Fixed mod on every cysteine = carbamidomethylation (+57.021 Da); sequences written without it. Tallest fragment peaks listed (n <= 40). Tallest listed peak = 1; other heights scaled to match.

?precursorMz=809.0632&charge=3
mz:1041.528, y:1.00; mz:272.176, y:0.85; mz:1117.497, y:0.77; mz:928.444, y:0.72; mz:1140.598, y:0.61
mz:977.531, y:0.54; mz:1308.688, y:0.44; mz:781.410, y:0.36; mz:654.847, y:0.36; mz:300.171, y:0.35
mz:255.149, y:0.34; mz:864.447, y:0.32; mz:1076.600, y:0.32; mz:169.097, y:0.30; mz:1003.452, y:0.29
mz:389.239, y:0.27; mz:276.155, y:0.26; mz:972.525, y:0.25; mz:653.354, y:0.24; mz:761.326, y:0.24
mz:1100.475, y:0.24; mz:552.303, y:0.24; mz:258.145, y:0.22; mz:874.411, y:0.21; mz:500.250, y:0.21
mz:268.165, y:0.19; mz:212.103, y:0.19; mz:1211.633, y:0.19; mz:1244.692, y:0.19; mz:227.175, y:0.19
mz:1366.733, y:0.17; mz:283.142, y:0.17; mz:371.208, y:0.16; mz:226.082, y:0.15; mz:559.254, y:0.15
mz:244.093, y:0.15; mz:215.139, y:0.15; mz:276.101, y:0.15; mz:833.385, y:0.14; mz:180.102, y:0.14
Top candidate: WLAETCLENPAVIM(ox)QTYLEK
Confidence: firm
Modifications: oxidation on M14; Elemental formula: C108H169N25O34S2; Calculated monoisotopic mass: 2424.1705 Da; Precursor mass error: -1.1 ppm; Backbone bonds with an ion: 16 of 19; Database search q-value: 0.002; Protein match: Serine-protein kinase ATM (ATM, Q13315); Species: Homo sapiens; Termini: one end was not made by the enzyme; Order not shown by the fragments: W1-L2, T5-C6, E19-K20
What each peak is:
mz:1041.528, y:1.00, ion:y8; mz:272.176, y:0.85, ion:a2; mz:1117.497, y:0.77, ion:b9; mz:928.444, y:0.72, ion:y7; mz:1140.598, y:0.61, ion:y9
mz:977.531, y:0.54, ion:y8-CH4SO; mz:1308.688, y:0.44, ion:y11; mz:781.410, y:0.36, ion:y6; mz:654.847, y:0.36, ion:y11++; mz:300.171, y:0.35, ion:b2
mz:255.149, y:0.34, ion:?; mz:864.447, y:0.32, ion:y7-CH4SO; mz:1076.600, y:0.32, ion:y9-CH4SO; mz:169.097, y:0.30, ion:int PA; mz:1003.452, y:0.29, ion:b8
mz:389.239, y:0.27, ion:y3; mz:276.155, y:0.26, ion:y2; mz:972.525, y:0.25, ion:?; mz:653.354, y:0.24, ion:y5; mz:761.326, y:0.24, ion:b6
mz:1100.475, y:0.24, ion:b9-NH3; mz:552.303, y:0.24, ion:y4; mz:258.145, y:0.22, ion:y2-H2O; mz:874.411, y:0.21, ion:b7; mz:500.250, y:0.21, ion:b4
mz:268.165, y:0.19, ion:int PAV; mz:212.103, y:0.19, ion:int NP; mz:1211.633, y:0.19, ion:y10; mz:1244.692, y:0.19, ion:y11-CH4SO; mz:227.175, y:0.19, ion:?
mz:1366.733, y:0.17, ion:?; mz:283.142, y:0.17, ion:int NPA; mz:371.208, y:0.16, ion:b3; mz:226.082, y:0.15, ion:int EN-H2O; mz:559.254, y:0.15, ion:?
mz:244.093, y:0.15, ion:int EN; mz:215.139, y:0.15, ion:?; mz:276.101, y:0.15, ion:int M(ox)Q; mz:833.385, y:0.14, ion:?; mz:180.102, y:0.14, ion:?

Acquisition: The biological material was derived from Homo sapiens. Sample conditions: material: purified recombinant MRN complex with ATM and DNA; strain: Expi293F (expression host); treatment: BS3 crosslinking with 80 bp dsDNA, ATP and ATM; extract: in-gel trypsin digest. Peptides were produced with trypsin as the protease. Instrument of acquisition: Orbitrap Exploris 480. Fragment m/z values are singly charged equivalents where a charge could be assigned, and as recorded otherwise.